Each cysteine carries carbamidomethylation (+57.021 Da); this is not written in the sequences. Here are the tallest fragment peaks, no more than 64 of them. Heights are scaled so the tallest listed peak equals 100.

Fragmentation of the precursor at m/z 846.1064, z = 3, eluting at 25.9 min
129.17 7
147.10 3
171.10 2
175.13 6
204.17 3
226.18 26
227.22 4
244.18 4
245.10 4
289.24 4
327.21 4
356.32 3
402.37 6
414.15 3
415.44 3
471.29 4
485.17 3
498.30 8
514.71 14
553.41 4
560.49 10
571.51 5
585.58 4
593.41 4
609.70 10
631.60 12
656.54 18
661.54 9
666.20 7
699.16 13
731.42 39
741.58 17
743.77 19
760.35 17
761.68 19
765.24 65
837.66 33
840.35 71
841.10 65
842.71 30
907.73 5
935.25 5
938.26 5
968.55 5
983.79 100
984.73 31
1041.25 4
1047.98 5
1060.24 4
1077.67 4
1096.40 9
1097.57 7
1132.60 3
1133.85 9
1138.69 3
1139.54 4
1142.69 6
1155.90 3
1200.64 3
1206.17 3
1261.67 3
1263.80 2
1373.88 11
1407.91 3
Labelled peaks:
ion	m/z
y1	175.13
y4	414.15
y5	485.17
b5-H2O	553.41
y15(2+)	666.20
y23(3+)	699.16
y24(3+)	731.42
y17(2+) or y25(3+)	765.24
p-H2O(3+)	840.35
y19(2+)	842.71
y21(2+)	935.25
y22(2+)	983.79
y13	1077.67
y24(2+)	1096.40
Plausible peptides: {"EDTPKPGQPGQAPRPAGPGAAAAAAPR": "99%"}
Elemental formula: C108H174N36O35; Precursor error: +1.2 ppm; Matched intensity: 44%; Bond coverage: 10 of 26; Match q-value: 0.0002; Protein: Small ribosomal subunit protein eS26z (RPS26B, Q8LPJ7); Protein positions: 106-132; Observed mass: 2535.297 Da; Stretches of unproven order: E1-T3, G7-Q8, P9-A12, P13-R14, P15-A22, A24-P26

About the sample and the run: This sample is of Arabidopsis thaliana origin. Affinity purification-mass spectrometry was used to identify proteins interacting with the Arabidopsis histone H3K4 methyltransferase SDG2 and the COMPASS-like subunit S2Lb. Immunoprecipitates from myc-SDG2 and S2Lb-GFP expressing seedlings were compared with wild-type seedling controls across biological replicates. Experimental condition: material: seedlings; time: 10 days old. Digested with trypsin. Data acquired on Orbitrap Fusion. Expect fragment mass errors of up to 0.5 m/z.